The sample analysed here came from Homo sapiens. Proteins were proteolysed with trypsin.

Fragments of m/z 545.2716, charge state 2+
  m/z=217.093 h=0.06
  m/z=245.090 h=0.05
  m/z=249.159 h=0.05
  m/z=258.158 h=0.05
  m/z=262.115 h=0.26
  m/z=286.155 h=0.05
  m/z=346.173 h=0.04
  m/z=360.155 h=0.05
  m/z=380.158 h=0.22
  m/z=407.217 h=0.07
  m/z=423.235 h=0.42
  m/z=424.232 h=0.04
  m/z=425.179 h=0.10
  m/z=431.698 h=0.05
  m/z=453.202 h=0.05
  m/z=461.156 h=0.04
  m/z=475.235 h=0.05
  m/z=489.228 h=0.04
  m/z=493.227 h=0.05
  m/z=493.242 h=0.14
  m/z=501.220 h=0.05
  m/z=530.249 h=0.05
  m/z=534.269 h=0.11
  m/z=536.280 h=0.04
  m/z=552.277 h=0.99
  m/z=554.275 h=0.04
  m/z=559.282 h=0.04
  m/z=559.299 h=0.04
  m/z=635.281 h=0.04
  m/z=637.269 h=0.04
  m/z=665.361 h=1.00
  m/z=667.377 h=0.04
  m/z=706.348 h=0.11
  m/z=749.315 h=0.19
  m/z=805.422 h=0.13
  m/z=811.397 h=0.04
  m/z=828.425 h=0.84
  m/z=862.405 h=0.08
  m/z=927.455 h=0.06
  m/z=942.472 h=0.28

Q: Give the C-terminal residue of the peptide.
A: Arginine (R).

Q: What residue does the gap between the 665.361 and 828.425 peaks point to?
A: Observed difference: 163.064. Matching residue: tyrosine (Y). Residue mass: 163.063.

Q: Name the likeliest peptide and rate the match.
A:
1. FNYIEFTR | confident

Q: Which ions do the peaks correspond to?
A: 423.24 = y3, 552.28 = y4, 665.36 = y5, 828.43 = y6, 942.47 = y7, 262.12 = b2, 425.18 = b3, 258.16 = y2-H2O, 534.27 = y4-H2O, 811.40 = y6-NH3, 245.09 = b2-NH3

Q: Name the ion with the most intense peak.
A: Identity of m/z 665.361: y5 - the last 5 residues (IEFTR), charge 1+.